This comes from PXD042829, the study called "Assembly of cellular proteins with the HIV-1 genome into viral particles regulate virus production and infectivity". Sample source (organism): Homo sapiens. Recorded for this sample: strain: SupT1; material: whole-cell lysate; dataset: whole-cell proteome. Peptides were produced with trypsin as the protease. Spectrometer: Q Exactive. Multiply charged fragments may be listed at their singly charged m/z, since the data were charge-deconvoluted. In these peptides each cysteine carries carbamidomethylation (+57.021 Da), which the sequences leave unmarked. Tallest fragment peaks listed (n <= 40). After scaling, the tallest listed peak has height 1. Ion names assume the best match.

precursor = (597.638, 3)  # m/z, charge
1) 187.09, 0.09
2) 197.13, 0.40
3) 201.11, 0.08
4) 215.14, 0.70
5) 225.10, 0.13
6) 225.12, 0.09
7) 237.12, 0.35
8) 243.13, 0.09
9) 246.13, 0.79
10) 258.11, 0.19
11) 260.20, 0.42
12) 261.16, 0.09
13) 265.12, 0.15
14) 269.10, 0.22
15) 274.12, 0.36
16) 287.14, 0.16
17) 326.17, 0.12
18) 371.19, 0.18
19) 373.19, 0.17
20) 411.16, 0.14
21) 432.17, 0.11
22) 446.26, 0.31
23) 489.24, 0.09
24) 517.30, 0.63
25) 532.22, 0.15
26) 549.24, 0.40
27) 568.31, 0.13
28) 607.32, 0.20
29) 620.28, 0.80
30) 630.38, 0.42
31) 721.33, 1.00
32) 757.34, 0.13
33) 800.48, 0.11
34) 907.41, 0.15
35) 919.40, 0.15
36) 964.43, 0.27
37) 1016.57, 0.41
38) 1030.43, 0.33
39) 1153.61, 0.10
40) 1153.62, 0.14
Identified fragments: 260.20 [y2 +LK] | 446.26 [y4 +GE] | 517.30 [y5 +A] | 630.38 [y6 +L] | 800.48 [y8 +GI] | 1016.57 [y10 +SE] | 1153.62 [y11 +H] | 243.13 [b2 +EI] | 568.31 [y11-H2O(2+)] | 225.12 [b2-H2O] | 326.17 [b3-H2O] | 489.24 [b4-H2O] | 620.28 [b5-H2O] | 757.34 [b6-H2O] | 1030.43 [b9-H2O] | 215.14 [a2] | 225.10 [int. HS] | 237.12 [int. TY-CO] | 258.11 [int. AGE] | 265.12 [int. TY] | 269.10 [int. MH] | 371.19 [int. LAGE] | 411.16 [int. HSEG] | 432.17 [int. YMH]
Plausible peptides:
#1 EITYMHSEGILAGELK	99%
Modified residues: none | Elemental formula: C79H127N19O26S | Calculated monoisotopic mass: 1789.8920 Da | Order not fixed by the main ion series: E1-I2, T3-M5, S7-E8, G9-I10, G13-E14, L15-K16